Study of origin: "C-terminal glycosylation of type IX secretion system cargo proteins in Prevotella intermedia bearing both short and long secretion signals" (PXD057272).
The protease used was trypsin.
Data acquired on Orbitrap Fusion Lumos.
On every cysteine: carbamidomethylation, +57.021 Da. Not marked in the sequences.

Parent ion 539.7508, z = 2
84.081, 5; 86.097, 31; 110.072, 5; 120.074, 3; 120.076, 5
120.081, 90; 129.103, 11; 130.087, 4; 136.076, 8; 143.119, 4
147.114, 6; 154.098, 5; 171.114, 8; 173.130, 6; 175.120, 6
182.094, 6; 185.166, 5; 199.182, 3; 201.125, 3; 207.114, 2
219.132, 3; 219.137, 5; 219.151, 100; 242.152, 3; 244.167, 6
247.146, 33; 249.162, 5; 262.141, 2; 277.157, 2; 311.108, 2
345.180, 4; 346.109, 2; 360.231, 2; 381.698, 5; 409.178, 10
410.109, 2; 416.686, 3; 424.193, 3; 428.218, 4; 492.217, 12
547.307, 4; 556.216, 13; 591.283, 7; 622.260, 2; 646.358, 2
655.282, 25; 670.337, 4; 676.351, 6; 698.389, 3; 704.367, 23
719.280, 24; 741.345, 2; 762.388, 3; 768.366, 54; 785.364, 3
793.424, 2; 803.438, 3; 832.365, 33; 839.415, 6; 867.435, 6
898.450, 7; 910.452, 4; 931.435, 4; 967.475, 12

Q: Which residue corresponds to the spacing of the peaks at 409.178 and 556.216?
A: Difference 147.038, in line with methionine (M) with oxidation (residue mass 147.035).

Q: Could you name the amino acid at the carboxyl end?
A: Residue: lysine (K).

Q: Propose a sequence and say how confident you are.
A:
* FVLYM(ox)M(ox)DK	near certain, 99%

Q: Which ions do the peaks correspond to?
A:
* 84.08 = immonium K-NH3
* 86.10 = immonium L/I
* 120.08 = immonium F
* 129.10 = y1-H2O
* 130.09 = y1-NH3
* 136.08 = immonium Y
* 147.11 = y1
* 219.15 = a2
* 247.15 = b2
* 249.16 = int LY-CO
* 262.14 = y2
* 277.16 = int LY
* 311.11 = int YM(ox)
* 345.18 = y3-CH4SO
* 360.23 = b3
* 409.18 = y3
* 410.11 = int M(ox)M(ox)D
* 416.69 = y6++
* 424.19 = int LYM(ox)
* 492.22 = y4-CH4SO
* 556.22 = y4
* 655.28 = y5-CH4SO
* 670.34 = b5
* 719.28 = y5
* 768.37 = y6-CH4SO
* 832.37 = y6
* 867.44 = y7-CH4SO
* 931.44 = y7

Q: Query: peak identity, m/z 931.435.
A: The ion at m/z 931.435 is y7, corresponding to the last 7 residues (VLYMMDK), charge 1+.

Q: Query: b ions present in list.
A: b2, b3 and b5.

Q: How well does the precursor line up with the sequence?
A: -0.4 ppm, based on a calculated m/z of 539.7510.